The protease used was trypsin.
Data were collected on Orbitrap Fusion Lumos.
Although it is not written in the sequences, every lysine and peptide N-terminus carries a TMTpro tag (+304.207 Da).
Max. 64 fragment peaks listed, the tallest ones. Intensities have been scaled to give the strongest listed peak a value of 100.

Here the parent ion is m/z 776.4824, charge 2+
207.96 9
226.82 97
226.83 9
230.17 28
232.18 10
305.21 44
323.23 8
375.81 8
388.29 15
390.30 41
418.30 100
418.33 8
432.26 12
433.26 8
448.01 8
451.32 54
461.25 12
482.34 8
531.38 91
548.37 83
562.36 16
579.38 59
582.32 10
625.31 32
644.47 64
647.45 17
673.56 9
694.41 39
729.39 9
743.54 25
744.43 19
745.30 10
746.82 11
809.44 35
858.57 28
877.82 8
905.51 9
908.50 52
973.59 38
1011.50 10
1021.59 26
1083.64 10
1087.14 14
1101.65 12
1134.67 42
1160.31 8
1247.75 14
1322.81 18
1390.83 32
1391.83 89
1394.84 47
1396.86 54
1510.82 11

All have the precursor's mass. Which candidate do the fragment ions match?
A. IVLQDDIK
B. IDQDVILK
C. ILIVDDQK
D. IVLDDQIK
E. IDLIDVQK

Chosen: C (ILIVDDQK). Matching b and y ions: 4 for A, 4 for B, 14 for C, 4 for D and 6 for E.

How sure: 0.99
Assignments:
451.32,y1
579.38,y2
694.41,y3
809.44,y4
908.50,y5
1021.59,y6
1134.67,y7
418.30,b1
531.38,b2
644.47,b3
743.54,b4
858.57,b5
973.59,b6
1101.65,b7
562.36,y2-NH3
1083.64,b7-H2O
390.30,a1
305.21,intact tag